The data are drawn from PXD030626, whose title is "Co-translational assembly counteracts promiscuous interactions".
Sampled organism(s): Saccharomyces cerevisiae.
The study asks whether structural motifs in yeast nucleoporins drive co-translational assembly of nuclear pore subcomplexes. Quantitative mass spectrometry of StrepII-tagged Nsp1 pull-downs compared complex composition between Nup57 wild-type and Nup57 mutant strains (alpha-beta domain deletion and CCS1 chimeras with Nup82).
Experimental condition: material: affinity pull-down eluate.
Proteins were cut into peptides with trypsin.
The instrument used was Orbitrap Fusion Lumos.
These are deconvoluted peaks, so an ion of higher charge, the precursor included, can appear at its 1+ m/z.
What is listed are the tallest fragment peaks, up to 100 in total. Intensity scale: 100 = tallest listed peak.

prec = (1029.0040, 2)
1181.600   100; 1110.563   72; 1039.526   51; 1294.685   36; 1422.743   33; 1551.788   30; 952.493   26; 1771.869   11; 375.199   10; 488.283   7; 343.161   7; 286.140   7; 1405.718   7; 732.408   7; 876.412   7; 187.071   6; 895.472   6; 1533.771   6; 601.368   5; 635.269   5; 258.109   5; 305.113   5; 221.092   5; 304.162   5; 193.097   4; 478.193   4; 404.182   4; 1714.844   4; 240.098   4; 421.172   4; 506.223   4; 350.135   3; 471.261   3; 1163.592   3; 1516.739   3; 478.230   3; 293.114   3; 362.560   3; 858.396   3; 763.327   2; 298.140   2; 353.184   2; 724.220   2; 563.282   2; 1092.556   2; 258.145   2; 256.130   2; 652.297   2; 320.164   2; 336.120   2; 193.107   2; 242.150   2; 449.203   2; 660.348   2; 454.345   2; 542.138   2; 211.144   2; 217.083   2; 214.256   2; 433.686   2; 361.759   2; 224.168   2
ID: DAVGYEQLAASGYMLLAER [high]
Modified residues: none | Calculated monoisotopic mass: 2055.9935 Da | Precursor error: -0.0 ppm | Explained intensity: 91% | Bonds covered: 16 of 18 | Order not shown by the fragments: D1-A2, E18-R19
Identified fragments: 1181.600 (y11) | 1110.563 (y10) | 1039.526 (y9) | 1294.685 (y12) | 1422.743 (y13) | 1551.788 (y14) | 952.493 (y8) | 1771.869 (y16) | 375.199 (y3) | 488.283 (y4) | 343.161 (b4) | 286.140 (b3) | 1405.718 (y13-NH3) | 732.408 (y6) | 876.412 (b8) | 187.071 (b2) | 895.472 (y7) | 1533.771 (y14-H2O) | 601.368 (y5) | 635.269 (b6) | 258.109 (int. EQ) | 221.092 (int. GY) | 304.162 (y2) | 193.097 (int. GY-CO) | 478.193 (int. GYEQ) | 1714.844 (y15) | 240.098 (int. EQ-H2O) | 421.172 (int. YEQ) | 506.223 (b5) | 350.135 (int. GYE) | 471.261 (y4-NH3) | 1163.592 (y11-H2O) | 478.230 (a5) | 293.114 (int. YE) | 858.396 (b8-H2O) | 763.327 (b7) | 1092.556 (y10-H2O) | 258.145 (a3) | 320.164 (int. VGY) | 242.150 (int. QL) | 449.203 (int. VGYE)